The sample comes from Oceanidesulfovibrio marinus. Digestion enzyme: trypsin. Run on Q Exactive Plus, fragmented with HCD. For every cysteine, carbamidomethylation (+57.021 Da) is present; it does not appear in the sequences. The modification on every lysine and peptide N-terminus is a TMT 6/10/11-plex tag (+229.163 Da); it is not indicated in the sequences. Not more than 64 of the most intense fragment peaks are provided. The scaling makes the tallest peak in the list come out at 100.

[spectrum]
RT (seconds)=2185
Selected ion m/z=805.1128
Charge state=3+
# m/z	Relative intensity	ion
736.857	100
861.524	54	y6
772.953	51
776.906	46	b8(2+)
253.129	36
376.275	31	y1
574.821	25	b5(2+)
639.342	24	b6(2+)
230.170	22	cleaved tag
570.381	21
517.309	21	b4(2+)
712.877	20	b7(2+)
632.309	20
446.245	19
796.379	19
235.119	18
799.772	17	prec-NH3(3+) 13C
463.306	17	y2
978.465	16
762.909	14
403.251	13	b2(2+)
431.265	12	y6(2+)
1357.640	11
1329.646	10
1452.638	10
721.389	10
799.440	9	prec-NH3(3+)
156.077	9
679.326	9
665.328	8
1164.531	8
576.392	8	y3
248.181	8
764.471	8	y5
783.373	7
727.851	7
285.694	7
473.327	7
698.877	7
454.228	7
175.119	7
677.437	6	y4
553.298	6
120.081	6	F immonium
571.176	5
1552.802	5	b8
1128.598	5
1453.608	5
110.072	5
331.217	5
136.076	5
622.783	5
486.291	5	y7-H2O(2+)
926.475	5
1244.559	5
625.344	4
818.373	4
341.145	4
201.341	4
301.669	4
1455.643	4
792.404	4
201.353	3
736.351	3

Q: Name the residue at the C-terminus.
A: Lysine, written K.

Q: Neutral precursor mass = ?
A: 2412.317 Da, found by subtracting 1.00728 from the m/z and multiplying the difference by 3.

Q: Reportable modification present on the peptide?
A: Yep: dioxidation on W2.

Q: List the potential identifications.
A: KW[Dioxidation]IDDEFQPSTLSK
Confidence: strong

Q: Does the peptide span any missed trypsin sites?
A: The count is 1, after K1.

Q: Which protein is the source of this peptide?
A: Carbohydrate ABC transporter substrate-binding protein (DQK91_16830, A0A6P1ZCR0), residues 37 to 50 (shared; other genes: 1).

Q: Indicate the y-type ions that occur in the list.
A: y1, y2, y3, y4, y5 and y6.

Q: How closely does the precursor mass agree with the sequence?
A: From the calculated m/z, 805.1121, an error of +0.8 ppm follows.